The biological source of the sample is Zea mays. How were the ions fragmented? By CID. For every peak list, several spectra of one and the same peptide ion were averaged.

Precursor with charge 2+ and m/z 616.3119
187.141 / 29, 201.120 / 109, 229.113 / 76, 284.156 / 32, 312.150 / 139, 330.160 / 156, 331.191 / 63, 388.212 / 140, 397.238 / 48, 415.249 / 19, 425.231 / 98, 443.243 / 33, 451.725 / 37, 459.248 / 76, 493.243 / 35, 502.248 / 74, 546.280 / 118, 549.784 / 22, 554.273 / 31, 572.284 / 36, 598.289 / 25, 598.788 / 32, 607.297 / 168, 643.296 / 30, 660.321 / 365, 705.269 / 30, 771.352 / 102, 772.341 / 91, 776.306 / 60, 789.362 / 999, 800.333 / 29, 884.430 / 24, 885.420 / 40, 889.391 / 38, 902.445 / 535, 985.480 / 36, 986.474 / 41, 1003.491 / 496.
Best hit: DLTIENSAGPSK 0.99
Modifications: none
Elemental formula: C51H86N14O21
Theoretical neutral mass: 1230.6092 Da
Matched intensity: 93%
Cleavages seen: 8 of 11
Annotated peaks:
187.141 / 29 ?, 201.120 / 109 a2, 229.113 / 76 b2, 284.156 / 32 ?, 312.150 / 139 b3-H2O, 330.160 / 156 b3, 331.191 / 63 y3, 388.212 / 140 y4, 397.238 / 48 ?, 415.249 / 19 a4, 425.231 / 98 b4-H2O, 443.243 / 33 b4, 451.725 / 37 y9^2, 459.248 / 76 y5, 493.243 / 35 y10-H2O^2, 502.248 / 74 y10^2, 546.280 / 118 y6, 549.784 / 22 y11-H2O^2, 554.273 / 31 b5-H2O, 572.284 / 36 b5, 598.289 / 25 ?, 598.788 / 32 ?, 607.297 / 168 parent-H2O^2, 643.296 / 30 y7-NH3, 660.321 / 365 y7, 705.269 / 30 ?, 771.352 / 102 y8-H2O, 772.341 / 91 y8-NH3, 776.306 / 60 ?, 789.362 / 999 y8, 800.333 / 29 ?, 884.430 / 24 y9-H2O, 885.420 / 40 y9-NH3, 889.391 / 38 ?, 902.445 / 535 y9, 985.480 / 36 y10-H2O, 986.474 / 41 y10-H2O iso1, 1003.491 / 496 y10.